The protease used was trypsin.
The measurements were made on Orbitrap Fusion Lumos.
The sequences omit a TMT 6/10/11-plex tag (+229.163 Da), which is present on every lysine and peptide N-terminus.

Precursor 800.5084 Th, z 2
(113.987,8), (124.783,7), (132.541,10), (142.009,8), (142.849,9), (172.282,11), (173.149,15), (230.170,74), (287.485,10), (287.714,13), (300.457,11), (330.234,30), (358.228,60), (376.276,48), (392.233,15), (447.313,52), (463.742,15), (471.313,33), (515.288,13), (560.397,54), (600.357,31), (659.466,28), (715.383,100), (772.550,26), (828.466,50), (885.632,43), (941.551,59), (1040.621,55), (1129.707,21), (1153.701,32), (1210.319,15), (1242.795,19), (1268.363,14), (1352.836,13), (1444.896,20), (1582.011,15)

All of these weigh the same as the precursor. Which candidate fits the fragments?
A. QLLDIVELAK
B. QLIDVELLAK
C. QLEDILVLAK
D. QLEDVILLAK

C, peptide QLEDILVLAK.

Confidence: 99%
Peaks accounted for:
376.276	y1
447.313	y2
560.397	y3
659.466	y4
772.550	y5
885.632	y6
1129.707	y8
1242.795	y9
358.228	b1
471.313	b2
600.357	b3
715.383	b4
828.466	b5
941.551	b6
1040.621	b7
1153.701	b8
330.234	a1
230.170	tag ion